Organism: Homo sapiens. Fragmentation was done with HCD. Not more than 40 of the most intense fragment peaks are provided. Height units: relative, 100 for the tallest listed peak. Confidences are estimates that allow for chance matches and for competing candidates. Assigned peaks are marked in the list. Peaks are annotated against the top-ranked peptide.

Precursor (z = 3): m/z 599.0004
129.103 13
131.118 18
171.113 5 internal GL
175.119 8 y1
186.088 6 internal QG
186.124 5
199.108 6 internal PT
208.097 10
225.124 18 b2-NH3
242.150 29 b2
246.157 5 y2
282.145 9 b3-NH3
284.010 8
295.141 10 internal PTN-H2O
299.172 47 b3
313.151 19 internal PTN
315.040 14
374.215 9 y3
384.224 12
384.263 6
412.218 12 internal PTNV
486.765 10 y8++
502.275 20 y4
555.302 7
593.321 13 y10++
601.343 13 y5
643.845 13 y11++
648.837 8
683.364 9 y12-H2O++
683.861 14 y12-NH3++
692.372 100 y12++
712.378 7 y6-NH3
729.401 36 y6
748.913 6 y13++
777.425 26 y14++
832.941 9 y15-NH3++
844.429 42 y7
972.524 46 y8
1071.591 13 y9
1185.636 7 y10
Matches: {"IQGLPTNVKDQVQQAR": "almost certain"}
Modified residues: none | Chemical formula: C76H131N25O25 | Mass error: +2.5 ppm | Explained intensity: 85% | Backbone bonds with an ion: 14 of 15 | Source protein: Perilipin-3 (PLIN3, O60664) | Position in protein: 348-363 | Measured neutral mass: 1793.979 Da